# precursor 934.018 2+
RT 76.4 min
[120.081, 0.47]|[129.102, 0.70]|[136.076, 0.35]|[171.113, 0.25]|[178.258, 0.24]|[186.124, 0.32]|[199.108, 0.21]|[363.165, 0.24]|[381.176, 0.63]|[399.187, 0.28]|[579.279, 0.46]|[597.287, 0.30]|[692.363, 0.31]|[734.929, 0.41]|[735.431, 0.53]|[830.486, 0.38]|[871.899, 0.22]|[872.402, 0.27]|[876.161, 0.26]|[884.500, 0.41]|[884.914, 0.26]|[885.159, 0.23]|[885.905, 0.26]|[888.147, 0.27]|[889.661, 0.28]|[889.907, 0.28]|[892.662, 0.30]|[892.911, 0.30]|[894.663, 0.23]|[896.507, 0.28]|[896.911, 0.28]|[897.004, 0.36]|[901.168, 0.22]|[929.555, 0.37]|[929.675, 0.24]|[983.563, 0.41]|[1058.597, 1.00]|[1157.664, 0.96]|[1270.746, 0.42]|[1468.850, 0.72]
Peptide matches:
1) (pyro)-QVSTPTLVEVSRNLGKVG (highly likely)
Modifications: cyclisation to pyroglutamate on the N-terminus
Formula: C81H139N23O27
Share of listed intensity explained: 55%
Bond coverage: 7 of 17
Taxon: Homo sapiens
Measured neutral mass: 1866.021 Da
Order not shown by the fragments: Q1-T4, P5-T6, S11-V17
Labelled peaks: 171.113 (internal LG); 186.124 (internal GK); 199.108 (internal TP); 381.176 (b4-18); 399.187 (b4); 579.279 (b6-18); 597.287 (b6); 692.363 (b7-18); 734.929 (y14(2+)); 735.431 (y14(2+) isotope); 830.486 (y8); 896.507 (b17(2+)); 897.004 (b17(2+) isotope); 929.555 (y9); 1058.597 (y10); 1157.664 (y11); 1270.746 (y12); 1468.850 (y14)

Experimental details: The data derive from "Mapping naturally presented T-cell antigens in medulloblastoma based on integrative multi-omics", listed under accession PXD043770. Organism(s): Homo sapiens. The sample: material: brain tumor tissue; clinical group: medulloblastoma; extract: HLA class II immunoprecipitation (Tü39 and L243). There was no protease digestion in this experiment. Which instrument and fragmentation? Orbitrap Fusion Lumos and HCD.